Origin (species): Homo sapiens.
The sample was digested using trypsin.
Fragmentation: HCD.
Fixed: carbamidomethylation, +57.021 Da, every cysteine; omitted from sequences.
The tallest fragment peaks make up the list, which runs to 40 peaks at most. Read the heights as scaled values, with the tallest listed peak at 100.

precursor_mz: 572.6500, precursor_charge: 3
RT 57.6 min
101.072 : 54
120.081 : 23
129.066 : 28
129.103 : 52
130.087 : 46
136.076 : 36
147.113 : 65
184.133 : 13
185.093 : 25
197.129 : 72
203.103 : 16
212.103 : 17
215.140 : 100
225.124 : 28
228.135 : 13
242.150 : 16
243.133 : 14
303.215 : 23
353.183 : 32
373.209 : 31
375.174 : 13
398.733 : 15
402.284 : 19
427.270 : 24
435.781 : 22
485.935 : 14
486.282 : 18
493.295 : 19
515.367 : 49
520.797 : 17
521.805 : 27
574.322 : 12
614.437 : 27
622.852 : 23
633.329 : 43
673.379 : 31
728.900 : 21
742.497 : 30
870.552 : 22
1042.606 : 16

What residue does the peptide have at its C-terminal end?
Lysine, i.e. K.

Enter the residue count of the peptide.
15 amino acid residues.

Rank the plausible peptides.
EIQTTTGN(+0.98)QQVLVRK, probability 0.99

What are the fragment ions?
ion	m/z
imm. Q	101.07
y1-H2O	129.10
y1-NH3	130.09
y1	147.11
internal TT-H2O	185.09
internal TT	203.10
a2	215.14
b2-H2O	225.12
internal QV	228.14
internal IQ	242.15
b2	243.13
y2	303.22
b3-H2O	353.18
y3	402.28
y7-NH3²⁺	427.27
y7²⁺	435.78
y8²⁺	493.30
y4	515.37
y9²⁺	521.81
y5	614.44
y11²⁺	622.85
y12²⁺	673.38
y13-NH3²⁺	728.90
y6	742.50
y7	870.55
y9	1042.61

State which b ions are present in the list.
b2.

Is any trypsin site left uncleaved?
1 left uncut: after R14.